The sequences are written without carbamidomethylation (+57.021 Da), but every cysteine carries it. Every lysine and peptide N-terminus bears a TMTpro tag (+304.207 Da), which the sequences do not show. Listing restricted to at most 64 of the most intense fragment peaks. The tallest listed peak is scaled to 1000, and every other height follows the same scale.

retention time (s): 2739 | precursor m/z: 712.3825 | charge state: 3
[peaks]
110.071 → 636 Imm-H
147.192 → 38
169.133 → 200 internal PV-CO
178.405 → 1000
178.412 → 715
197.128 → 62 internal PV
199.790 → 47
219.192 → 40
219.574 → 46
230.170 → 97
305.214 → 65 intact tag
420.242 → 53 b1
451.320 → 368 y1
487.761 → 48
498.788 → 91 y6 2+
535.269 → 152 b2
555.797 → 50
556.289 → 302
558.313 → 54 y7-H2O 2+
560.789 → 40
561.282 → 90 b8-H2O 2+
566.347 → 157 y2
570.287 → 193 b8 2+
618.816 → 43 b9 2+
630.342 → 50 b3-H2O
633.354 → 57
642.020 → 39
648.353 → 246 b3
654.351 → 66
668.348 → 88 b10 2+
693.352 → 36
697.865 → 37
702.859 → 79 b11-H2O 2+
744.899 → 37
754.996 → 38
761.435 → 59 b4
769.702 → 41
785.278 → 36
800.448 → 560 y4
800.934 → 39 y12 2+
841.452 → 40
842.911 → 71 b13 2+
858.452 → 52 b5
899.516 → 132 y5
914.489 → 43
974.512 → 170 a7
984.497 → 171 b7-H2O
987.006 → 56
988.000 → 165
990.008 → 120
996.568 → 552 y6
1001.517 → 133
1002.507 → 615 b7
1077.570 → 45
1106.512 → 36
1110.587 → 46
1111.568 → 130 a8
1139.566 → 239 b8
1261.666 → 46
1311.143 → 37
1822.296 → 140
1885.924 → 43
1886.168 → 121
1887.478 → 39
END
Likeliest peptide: DDILN[Ammonia-loss]GSHPVSFDK - more likely than not, 75%
Measured neutral mass: 2134.126 Da

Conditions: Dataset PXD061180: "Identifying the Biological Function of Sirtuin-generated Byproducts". Sample: Homo sapiens. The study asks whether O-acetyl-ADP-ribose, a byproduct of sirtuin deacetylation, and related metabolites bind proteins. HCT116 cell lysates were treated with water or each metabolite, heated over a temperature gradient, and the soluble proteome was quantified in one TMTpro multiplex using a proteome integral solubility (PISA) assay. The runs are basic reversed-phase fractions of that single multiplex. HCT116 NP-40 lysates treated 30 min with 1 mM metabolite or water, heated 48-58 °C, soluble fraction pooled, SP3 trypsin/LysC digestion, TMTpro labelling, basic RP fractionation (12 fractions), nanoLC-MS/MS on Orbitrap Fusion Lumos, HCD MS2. Recorded for this sample: strain: HCT116; material: cell lysate; extract: soluble fraction after 48-58 °C heat gradient; multiplexed treatments: water control, O-acetyl-ADP-ribose, ADP-ribose, nicotinamide, NAD, AMP (1 mM each). The digestion used trypsin. MS instrument: Orbitrap Fusion Lumos | fragmentation: HCD.